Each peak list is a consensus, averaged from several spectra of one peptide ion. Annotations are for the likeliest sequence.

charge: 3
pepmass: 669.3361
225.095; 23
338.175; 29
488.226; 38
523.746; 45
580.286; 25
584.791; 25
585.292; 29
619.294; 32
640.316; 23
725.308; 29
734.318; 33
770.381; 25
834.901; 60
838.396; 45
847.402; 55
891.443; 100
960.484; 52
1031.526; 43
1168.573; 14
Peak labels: [(619.29, "y5"), (734.32, "y6"), (847.40, "y7"), (960.48, "y8"), (1031.53, "y9"), (1168.57, "y10"), (584.79, "y10(2+)"), (770.38, "y14(2+)"), (834.90, "y15(2+)"), (891.44, "y16(2+)"), (640.32, "y17(3+)"), (225.10, "b2"), (338.18, "b3"), (725.31, "b7"), (838.40, "b8"), (488.23, "b9(2+)"), (523.75, "b10(2+)"), (580.29, "b11(2+)"), (585.29, "y10(2+) iso1")]
Potential peptides:
* SHIESGNIHAIIDESLDR, probability 0.99
Calculated monoisotopic mass: 2004.9865 Da; Backbone bonds with an ion: 11 of 17; Order not fixed by the main ion series: S5-N7, E14-R18

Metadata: Species of origin: Zea mays. Fragmentation | CID.